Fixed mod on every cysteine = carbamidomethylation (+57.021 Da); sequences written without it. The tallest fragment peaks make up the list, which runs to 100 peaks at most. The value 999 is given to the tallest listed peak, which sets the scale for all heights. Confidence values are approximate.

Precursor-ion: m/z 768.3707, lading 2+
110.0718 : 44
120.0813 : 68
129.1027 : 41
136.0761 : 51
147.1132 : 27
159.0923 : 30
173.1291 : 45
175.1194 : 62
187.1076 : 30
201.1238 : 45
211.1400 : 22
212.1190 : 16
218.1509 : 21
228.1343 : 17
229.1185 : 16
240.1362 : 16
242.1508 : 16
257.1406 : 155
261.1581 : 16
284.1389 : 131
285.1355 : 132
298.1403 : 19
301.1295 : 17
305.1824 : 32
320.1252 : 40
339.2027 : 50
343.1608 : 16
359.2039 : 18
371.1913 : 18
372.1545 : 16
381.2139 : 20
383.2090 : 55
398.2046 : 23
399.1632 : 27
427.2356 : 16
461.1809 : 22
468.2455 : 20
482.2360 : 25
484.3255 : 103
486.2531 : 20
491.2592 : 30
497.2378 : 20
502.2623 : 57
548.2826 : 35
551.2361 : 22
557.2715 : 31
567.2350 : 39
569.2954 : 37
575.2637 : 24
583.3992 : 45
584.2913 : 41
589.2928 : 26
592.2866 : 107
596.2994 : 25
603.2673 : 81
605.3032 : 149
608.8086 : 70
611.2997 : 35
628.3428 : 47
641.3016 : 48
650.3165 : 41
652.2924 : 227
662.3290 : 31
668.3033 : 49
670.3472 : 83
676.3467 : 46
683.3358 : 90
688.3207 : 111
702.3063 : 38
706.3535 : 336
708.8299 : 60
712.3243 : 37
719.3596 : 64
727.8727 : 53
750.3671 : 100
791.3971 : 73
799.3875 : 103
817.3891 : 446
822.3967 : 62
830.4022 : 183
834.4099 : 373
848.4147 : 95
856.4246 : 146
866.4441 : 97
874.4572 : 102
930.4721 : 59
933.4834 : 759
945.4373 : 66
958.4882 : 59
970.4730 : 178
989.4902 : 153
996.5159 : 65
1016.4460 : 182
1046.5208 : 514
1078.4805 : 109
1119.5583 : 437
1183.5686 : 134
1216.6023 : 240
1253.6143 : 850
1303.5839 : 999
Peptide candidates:
- FGDPWVQTGGWSAK [99%]
Modifications: none | Chemical formula: C72H98N18O20 | Monoisotopic mass: 1534.7205 Da | Intensity explained: 32% | Precursor neutral mass: 1534.727 Da | Residues the ladder does not order: F1-D3
Assigned peaks:
imm(F): 120.08
y1-H2O: 129.10
y1: 147.11
imm(W): 159.09
y2-NH3: 201.12
y2: 218.15
GGW internal: 301.13
y3: 305.18
b3: 320.13
PWV internal: 383.21
b4-H2O: 399.16
y4: 491.26
y5: 548.28
y6: 605.30
y11++: 608.81
y7: 706.35
y8-NH3: 817.39
y8: 834.41
y9: 933.48
y10: 1119.56
y11: 1216.60

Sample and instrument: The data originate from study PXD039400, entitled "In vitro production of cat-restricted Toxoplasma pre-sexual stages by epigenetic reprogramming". Organisms in this study: Homo sapiens and Toxoplasma gondii RH. Conditions of this sample: strain: RH AP2XII-1 mAID / AP2XI-2 mAID; material: infected human foreskin fibroblast cells; genotype: AP2XII-1 and AP2XI-2 conditional double knockdown (auxin-inducible degron); treatment: indole-3-acetic acid (AP2 depletion); time: 48 h; medium: DMEM with 10% fetal bovine serum. Protease used: trypsin. The experiment used Q Exactive HF as its mass spectrometer.